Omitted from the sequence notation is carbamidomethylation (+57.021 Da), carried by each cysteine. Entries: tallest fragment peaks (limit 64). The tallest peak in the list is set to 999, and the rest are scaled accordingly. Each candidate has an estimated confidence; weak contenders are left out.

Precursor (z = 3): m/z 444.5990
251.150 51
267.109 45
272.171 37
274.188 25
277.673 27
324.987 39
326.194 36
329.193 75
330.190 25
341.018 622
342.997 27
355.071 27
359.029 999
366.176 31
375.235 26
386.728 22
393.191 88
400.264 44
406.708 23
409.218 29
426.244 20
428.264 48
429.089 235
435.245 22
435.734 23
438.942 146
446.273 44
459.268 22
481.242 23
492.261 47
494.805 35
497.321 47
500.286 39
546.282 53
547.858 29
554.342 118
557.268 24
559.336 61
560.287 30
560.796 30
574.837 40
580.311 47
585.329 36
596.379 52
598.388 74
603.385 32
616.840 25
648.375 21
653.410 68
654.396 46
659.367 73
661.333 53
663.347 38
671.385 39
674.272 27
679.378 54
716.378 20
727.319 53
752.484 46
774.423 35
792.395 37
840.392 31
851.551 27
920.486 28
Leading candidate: TLEHVVVGPPRK (0.90)
PTMs: none
Chemical formula: C60H102N18O16
Precursor mass error: +2.3 ppm
Share of listed intensity explained: 14%
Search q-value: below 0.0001
Protein: Peptidase family M22, nonpeptidase-like protein (MXAN_2559, Q1D995)
Protein positions: 37-48
Taxon: Myxococcus xanthus
Neutral mass: 1330.775 Da
Order not fixed by the main ion series: T1-L2, P10-K12
Fragment assignments:
251.150 51 ?
267.109 45 ?
272.171 37 ?
274.188 25 ?
277.673 27 y5++
324.987 39 ?
326.194 36 ?
329.193 75 ?
330.190 25 ?
341.018 622 ?
342.997 27 ?
355.071 27 ?
359.029 999 ?
366.176 31 ?
375.235 26 ?
386.728 22 ?
393.191 88 ?
400.264 44 y3
406.708 23 ?
409.218 29 ?
426.244 20 ?
428.264 48 ?
429.089 235 ?
435.245 22 ?
435.734 23 ?
438.942 146 ?
446.273 44 ?
459.268 22 ?
481.242 23 b4
492.261 47 ?
494.805 35 y9++
497.321 47 y4
500.286 39 ?
546.282 53 ?
547.858 29 ?
554.342 118 y5
557.268 24 ?
559.336 61 y10++
560.287 30 ?
560.796 30 ?
574.837 40 ?
580.311 47 b5
585.329 36 ?
596.379 52 ?
598.388 74 ?
603.385 32 ?
616.840 25 ?
648.375 21 ?
653.410 68 y6
654.396 46 ?
659.367 73 ?
661.333 53 ?
663.347 38 ?
671.385 39 ?
674.272 27 ?
679.378 54 b6
716.378 20 ?
727.319 53 ?
752.484 46 y7
774.423 35 ?
792.395 37 ?
840.392 31 ?
851.551 27 y8
920.486 28 ?

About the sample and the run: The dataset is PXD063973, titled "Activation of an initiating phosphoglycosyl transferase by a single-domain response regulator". The sample derives from Myxococcus xanthus DK 1622. Sample conditions: strain: DK1622 background; material: cells. The protease used was trypsin. Instrument: Orbitrap Exploris 480 (fragmentation by HCD).